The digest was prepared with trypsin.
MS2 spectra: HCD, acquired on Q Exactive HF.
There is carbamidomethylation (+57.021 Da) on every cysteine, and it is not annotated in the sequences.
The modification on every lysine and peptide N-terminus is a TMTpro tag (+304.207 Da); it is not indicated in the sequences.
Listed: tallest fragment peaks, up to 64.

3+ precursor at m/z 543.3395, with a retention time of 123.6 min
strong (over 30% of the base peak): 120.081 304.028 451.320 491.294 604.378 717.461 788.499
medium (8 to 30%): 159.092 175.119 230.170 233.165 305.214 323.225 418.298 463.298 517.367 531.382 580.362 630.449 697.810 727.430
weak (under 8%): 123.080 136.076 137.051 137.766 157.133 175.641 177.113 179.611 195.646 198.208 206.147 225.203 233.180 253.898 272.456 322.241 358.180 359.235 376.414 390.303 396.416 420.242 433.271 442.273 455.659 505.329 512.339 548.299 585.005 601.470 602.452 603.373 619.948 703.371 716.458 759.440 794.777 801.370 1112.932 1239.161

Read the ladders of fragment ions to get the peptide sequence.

The uncharged mass of the precursor at m/z 543.3395 (3+) is 1626.997 Da.

In the y series, reading runs from the C-terminus and begins at water plus a proton (19.018):
y1 451.320: +432.302 = K(+304.21)
y2 580.362: +129.042 = E
y3 727.430: +147.068 = F
Subtract the last y ion from the whole peptide (MH+): 900.57 = a gap (residues unknown)

b series read N-terminus first; origin at a proton (1.007):
b1 491.294: +490.287 = W with the terminal +304.21
b2 604.378: +113.084 = L/I
b3 717.461: +113.083 = L/I
b4 788.499: +71.038 = A

b 788.499 plus y 727.430 differs from the neutral mass plus two protons by 113.08 = L/I

Match: WLLALFEK, calculated mass 1626.999 Da. The mass differences alone cannot distinguish L from I.

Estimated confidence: 99%
Fragment ions:
* 451.320 = y1 +K
* 580.362 = y2 +E
* 727.430 = y3 +F
* 491.294 = b1 +W
* 604.378 = b2 +L
* 717.461 = b3 +L
* 788.499 = b4 +A
* 463.298 = a1
* 120.081 = F immonium
* 159.092 = W immonium
* 305.214 = whole tag